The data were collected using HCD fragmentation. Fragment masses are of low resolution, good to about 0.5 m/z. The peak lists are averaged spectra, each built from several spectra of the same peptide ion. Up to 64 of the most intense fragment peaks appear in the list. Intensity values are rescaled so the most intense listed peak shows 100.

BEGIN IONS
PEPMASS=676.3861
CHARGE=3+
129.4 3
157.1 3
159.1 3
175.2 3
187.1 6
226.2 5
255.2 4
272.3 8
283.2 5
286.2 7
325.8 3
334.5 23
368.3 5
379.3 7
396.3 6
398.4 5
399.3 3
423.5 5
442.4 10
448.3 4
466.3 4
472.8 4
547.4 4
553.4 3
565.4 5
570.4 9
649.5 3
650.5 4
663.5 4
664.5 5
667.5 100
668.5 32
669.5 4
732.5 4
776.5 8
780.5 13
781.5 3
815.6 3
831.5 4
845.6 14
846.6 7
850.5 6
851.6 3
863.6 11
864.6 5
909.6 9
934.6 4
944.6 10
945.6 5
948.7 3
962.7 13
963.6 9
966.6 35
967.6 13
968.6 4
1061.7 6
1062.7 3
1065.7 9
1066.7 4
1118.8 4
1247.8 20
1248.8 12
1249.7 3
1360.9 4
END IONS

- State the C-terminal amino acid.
  Arginine, written R.

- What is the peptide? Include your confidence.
  IFHPPAISVVGEIPQGLPR, probability 99%

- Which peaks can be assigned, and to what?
  175.2 y(1); 255.2 y(2)-NH3; 272.3 y(2); 334.5 y(6)²⁺; 368.3 y(3)-NH3; 398.4 b(3); 442.4 y(4); 472.8 b(9)-H2O²⁺; 553.4 y(5)-NH3; 570.4 y(5); 649.5 y(6)-H2O; 650.5 y(6)-NH3; 663.5 b(6); 667.5 y(6); 668.5 y(6) iso1; 776.5 b(7); 780.5 y(7); 781.5 y(7) iso1; 815.6 y(16)²⁺; 845.6 b(8)-H2O; 846.6 b(8)-H2O iso1; 863.6 b(8); 864.6 b(8) iso1; 909.6 y(8); 944.6 b(9)-H2O; 945.6 b(9)-H2O iso1; 962.7 b(9); 963.6 b(9) iso1; 966.6 y(9); 967.6 y(9) iso1; 1061.7 b(10); 1062.7 b(10) iso1; 1065.7 y(10); 1066.7 y(10) iso1; 1118.8 b(11); 1247.8 b(12); 1248.8 b(12) iso1; 1360.9 b(13)

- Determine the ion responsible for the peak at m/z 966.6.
  You are looking at y(9) at m/z 966.6, which corresponds to the last 9 residues (GEIPQGLPR), charge 1+.

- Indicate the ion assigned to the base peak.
  m/z 667.5 is assigned as y(6), that is, the last 6 residues (PQGLPR), charge 1+.

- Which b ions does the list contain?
  b3, b6, b7, b8, b9, b10, b11, b12 and b13.